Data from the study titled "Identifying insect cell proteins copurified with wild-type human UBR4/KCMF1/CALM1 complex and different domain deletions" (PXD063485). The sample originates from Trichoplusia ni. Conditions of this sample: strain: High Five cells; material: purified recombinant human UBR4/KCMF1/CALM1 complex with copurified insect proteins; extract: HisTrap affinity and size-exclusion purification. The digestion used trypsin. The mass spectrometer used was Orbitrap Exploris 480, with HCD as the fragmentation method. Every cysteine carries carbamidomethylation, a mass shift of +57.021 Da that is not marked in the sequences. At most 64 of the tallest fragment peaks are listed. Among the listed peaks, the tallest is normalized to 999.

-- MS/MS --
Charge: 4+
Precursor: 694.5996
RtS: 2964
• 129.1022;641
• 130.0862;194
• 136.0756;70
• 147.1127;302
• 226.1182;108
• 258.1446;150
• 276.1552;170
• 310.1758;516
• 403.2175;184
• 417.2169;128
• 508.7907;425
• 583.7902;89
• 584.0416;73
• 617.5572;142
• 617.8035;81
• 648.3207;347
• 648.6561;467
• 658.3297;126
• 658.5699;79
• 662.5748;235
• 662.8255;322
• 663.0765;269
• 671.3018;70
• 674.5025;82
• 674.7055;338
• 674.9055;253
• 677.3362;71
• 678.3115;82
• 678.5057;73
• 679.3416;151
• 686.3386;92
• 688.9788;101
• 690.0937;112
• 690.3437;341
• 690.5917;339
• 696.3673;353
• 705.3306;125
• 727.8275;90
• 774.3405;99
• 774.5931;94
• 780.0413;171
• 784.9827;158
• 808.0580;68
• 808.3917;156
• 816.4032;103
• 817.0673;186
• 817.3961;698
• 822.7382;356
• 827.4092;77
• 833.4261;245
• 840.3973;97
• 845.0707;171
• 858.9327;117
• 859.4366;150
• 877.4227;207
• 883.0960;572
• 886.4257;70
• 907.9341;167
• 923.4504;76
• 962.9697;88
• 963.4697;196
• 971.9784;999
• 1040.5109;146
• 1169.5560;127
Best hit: KPQDNLHPEGEFTTRRTITEDYK
Conf.: probable
PTMs: none
Chemical formula: C120H187N35O41
Monoisotopic mass: 2774.3624 Da
Precursor mass error: +2.5 ppm
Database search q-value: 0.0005
Stretches of unproven order: P2-Q3, D4-L6, G10-D21
Peak labels:
147.1127,y1
310.1758,y2
858.9327,y14++
923.4504,y15++
971.9784,y16++
648.3207,y16+++
1040.5109,y17++
808.0580,y20+++
883.0960,y22+++
662.5748,y22++++
696.3673,b6
833.4261,b7
417.2169,b7++
822.7382,b21+++
129.1022,y1-H2O
130.0862,y1-NH3
962.9697,y16-H2O++
963.4697,y16-NH3++
226.1182,b4-H2O++
679.3416,b6-NH3
816.4032,b7-NH3
690.0937,prec-H2O++++
690.3437,prec-NH3++++
705.3306,int PQDNLH
136.0756,Y immonium
648.6561,y16+++ isotope
662.8255,y22++++ isotope
663.0765,y22++++ 2nd isotope
690.5917,prec-NH3++++ isotope
808.3917,y20+++ isotope
859.4366,y14++ isotope